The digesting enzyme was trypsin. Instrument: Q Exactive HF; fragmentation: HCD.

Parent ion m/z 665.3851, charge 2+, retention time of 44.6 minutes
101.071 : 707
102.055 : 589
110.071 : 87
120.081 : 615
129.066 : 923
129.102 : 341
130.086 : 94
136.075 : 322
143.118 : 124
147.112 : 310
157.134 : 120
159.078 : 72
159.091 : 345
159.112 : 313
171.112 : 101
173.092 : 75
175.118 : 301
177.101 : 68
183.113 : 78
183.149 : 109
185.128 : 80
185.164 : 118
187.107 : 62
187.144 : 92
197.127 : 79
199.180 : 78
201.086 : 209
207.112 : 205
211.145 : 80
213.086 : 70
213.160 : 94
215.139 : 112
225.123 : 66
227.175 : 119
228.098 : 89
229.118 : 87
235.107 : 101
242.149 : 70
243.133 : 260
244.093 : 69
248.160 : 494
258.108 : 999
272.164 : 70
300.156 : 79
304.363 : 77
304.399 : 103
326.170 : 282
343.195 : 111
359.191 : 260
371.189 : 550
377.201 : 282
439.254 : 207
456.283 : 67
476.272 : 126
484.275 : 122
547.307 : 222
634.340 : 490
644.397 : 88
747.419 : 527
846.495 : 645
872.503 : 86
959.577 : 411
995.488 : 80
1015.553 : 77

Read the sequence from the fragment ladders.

The precursor sits at m/z 665.3851 with charge 2+, so the neutral mass is 1328.756 Da.

y ladder, starting at 19.018 for water plus a proton, read from the C-terminus:
y1 147.112: +128.094 = K
y2 248.160: +101.048 = T
y3 377.201: +129.041 = E
y4 476.272: +99.071 = V
y5 547.307: +71.035 = A
y6 634.340: +87.033 = S
y7 747.419: +113.079 = L/I
y8 846.495: +99.076 = V
y9 959.577: +113.082 = L/I
From: last y ion; to: whole peptide (MH+); difference: 370.19 = an unassigned stretch

Series: b; read from: N-terminus; start: a proton (1.007):
b? 129.066: +128.059 = a gap consistent with Q, or A + G
b? 258.108: +129.042 = E
b? 371.189: +113.081 = L/I
b? 484.275: +113.086 = L/I

Together the steps give [gap 128.059]ELLVLSAVETK, with each open stretch written as its mass. Any L could be I.

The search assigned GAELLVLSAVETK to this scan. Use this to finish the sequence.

GA accounts for the 128.059 gap (calc. 128.059).
Total: 1328.755 Da calculated, 1328.756 Da from the precursor.

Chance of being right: 99%
Fragment matches: y1 (147.11), y2 (248.16), y3 (377.20), y4 (476.27), y5 (547.31), y6 (634.34), y7 (747.42), y8 (846.50), y9 (959.58), b2 (129.07), b3 (258.11), b4 (371.19), b5 (484.28), y1-18 (129.10), y1-17 (130.09), y3-18 (359.19), a2 (101.07), a4 (343.20), a5 (456.28), internal-AV-28 (143.12), internal-SA (159.08), internal-AV (171.11), internal-AE-28 (173.09), internal-LV-28 (185.16), internal-LL-28 (199.18), internal-AE (201.09), internal-LV (213.16), internal-EL-28 (215.14), internal-EL-18 (225.12), internal-LL (227.18), internal-VE (229.12), internal-EL (243.13), internal-AVE (300.16), immonium E (102.06)